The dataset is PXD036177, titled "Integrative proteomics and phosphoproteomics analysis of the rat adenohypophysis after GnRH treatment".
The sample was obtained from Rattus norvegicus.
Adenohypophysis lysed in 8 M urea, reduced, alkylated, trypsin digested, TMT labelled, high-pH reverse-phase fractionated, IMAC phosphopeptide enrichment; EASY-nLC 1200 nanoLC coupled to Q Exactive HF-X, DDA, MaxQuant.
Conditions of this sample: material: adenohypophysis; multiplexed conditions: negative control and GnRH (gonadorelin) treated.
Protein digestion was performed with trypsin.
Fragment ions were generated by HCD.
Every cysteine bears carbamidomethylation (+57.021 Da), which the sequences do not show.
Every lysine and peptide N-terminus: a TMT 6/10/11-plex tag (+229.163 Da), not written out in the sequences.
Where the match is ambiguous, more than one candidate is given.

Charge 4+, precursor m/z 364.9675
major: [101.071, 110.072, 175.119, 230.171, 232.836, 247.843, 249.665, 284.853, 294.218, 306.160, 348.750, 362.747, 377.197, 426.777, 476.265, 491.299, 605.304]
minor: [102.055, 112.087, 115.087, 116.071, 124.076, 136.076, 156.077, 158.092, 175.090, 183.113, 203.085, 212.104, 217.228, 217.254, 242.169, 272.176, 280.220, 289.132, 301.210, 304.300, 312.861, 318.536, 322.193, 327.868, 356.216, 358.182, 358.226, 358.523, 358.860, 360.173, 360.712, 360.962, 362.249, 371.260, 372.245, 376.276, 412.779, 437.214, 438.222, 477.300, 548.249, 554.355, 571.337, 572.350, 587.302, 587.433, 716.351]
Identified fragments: 175.119 y1 +R | 306.160 y2 +M | 377.197 y3 +A | 476.265 y4 +V | 605.304 y5 +E | 587.433 b1 +K | 294.218 b1 2+ | 362.747 b2 2+ +H | 242.169 b2 3+ | 426.777 b3 2+ +Q | 284.853 b3 3+ | 491.299 b4 2+ +E | 327.868 b4 3+ | 158.092 y1-NH3 | 289.132 y2-NH3 | 360.173 y3-NH3 | 587.302 y5-H2O | 358.182 y6-H2O 2+ | 360.712 prec-NH3 4+ | 175.090 int AM-CO | 203.085 int AM | 101.071 immonium Q | 102.055 immonium E | 110.072 immonium H | 112.087 immonium R-NH3 | 230.171 intact tag | 360.962 prec-NH3 4+ isotope
Best candidate: KHQEVAMR (0.99)
PTMs: only the fixed ones; Molecular formula: C57[13C]8H111N17[15N]2O16S; Theoretical neutral mass: 1455.8386 Da; Mass error: +1.6 ppm; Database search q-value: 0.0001; Neutral mass: 1455.841 Da